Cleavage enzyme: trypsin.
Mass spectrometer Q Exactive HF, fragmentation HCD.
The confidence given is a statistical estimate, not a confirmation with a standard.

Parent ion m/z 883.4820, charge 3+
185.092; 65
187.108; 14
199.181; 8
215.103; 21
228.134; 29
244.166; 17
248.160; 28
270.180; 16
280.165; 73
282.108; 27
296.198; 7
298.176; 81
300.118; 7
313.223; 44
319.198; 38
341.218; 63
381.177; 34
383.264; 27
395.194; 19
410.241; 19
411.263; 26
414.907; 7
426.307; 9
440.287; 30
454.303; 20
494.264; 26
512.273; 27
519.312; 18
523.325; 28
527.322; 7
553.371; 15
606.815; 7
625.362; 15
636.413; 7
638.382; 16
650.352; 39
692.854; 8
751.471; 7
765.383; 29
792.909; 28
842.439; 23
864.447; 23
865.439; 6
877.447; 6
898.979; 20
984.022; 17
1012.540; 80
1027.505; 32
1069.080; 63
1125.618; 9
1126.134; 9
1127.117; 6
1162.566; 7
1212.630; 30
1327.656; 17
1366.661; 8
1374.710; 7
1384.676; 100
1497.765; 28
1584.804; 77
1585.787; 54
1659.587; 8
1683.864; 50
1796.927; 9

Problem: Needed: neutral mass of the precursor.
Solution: Result 2647.424 Da; calc: (m/z − 1.00728) × 3.

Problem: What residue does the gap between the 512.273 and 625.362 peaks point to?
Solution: For a gap of 113.089, the match is leucine or isoleucine (L/I), with residue mass 113.084.

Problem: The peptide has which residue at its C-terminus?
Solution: Lysine (K).

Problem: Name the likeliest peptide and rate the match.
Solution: VDPSIIGGLIVSIGDK(cam)YVDMSIATK, highly likely, 90%

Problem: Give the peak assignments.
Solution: {"248.160": "y2 +TK", "319.198": "y3 +A", "519.312": "y5 +SI", "650.352": "y6 +M", "765.383": "y7 +D", "864.447": "y8 +V", "1027.505": "y9 +Y", "1212.630": "y10 +K(cam)", "606.815": "y10(2+)", "1327.656": "y11 +D", "1384.676": "y12 +G", "692.854": "y12(2+)", "1497.765": "y13 +I", "1584.804": "y14 +S", "792.909": "y14(2+)", "1683.864": "y15 +V", "842.439": "y15(2+)", "1796.927": "y16 +I", "898.979": "y16(2+)", "984.022": "y18(2+) +GL", "1012.540": "y19(2+) +G", "1069.080": "y20(2+) +I", "1125.618": "y21(2+) +I", "215.103": "b2 +VD", "512.273": "b5 +PSI", "625.362": "b6 +I", "1366.661": "y12-H2O", "381.177": "b4-H2O", "494.264": "b5-H2O", "187.108": "a2", "185.092": "internal-PS", "228.134": "internal-IGG", "280.165": "internal-PSI-H2O", "282.108": "internal-DPS-H2O", "298.176": "internal-PSI", "300.118": "internal-DPS", "341.218": "internal-IIGG", "383.264": "internal-GLIV", "411.263": "internal-PSII"}